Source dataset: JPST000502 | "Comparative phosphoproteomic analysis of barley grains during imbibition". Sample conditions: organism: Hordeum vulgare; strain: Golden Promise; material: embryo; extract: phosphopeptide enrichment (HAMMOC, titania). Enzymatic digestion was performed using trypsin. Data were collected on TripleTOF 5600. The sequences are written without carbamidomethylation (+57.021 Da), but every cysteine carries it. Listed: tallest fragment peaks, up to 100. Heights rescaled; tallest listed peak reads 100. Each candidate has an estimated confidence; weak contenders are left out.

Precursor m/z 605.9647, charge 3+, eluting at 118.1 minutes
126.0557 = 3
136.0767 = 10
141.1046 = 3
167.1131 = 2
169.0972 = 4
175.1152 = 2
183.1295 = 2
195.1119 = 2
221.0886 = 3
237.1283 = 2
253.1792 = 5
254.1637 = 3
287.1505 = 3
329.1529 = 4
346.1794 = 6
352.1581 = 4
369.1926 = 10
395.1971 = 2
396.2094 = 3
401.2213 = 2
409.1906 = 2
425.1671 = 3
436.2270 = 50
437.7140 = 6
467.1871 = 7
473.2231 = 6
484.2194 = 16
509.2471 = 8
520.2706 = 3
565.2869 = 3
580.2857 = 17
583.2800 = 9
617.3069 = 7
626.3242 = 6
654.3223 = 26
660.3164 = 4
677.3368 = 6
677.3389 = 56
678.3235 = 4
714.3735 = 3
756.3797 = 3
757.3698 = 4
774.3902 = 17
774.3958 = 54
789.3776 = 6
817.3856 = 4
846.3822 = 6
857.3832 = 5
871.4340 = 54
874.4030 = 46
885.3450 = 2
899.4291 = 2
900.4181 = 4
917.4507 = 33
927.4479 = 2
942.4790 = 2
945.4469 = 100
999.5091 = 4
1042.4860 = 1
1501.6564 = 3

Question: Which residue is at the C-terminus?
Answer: Arginine [R].

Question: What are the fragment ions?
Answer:
y4+: 346.1794
y5+ +Y: 509.2471
y6+ +A: 580.2857
y7+ +P: 677.3368
y8+ +P: 774.3902
y9+ +P: 871.4340
y9++: 436.2270
y10+ +A: 942.4790
y11+ +G: 999.5091
y13++ +AY: 617.3069
b2+ +RP: 254.1637
b3+ +D: 369.1926
b4+ +D: 484.2194
b5+ +V: 583.2800
b6+ +A: 654.3223
b7+ +Y: 817.3856
b7++: 409.1906
b8+ +G: 874.4030
b8++: 437.7140
b9+ +A: 945.4469
b9++: 473.2231
b10+ +P: 1042.4860
y4-NH3+: 329.1529
y7-NH3+: 660.3164
y8-NH3+: 757.3698
b3-NH3+: 352.1581
b4-NH3+: 467.1871
b8-NH3+: 857.3832
b9-H2O+: 927.4479
a6+: 626.3242
a9+: 917.4507
int(AP): 169.0972
int(PP): 195.1119
Imm-Y: 136.0767

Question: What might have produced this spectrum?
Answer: RPDDVAYGAPPPAYGGGR
Certainty: confident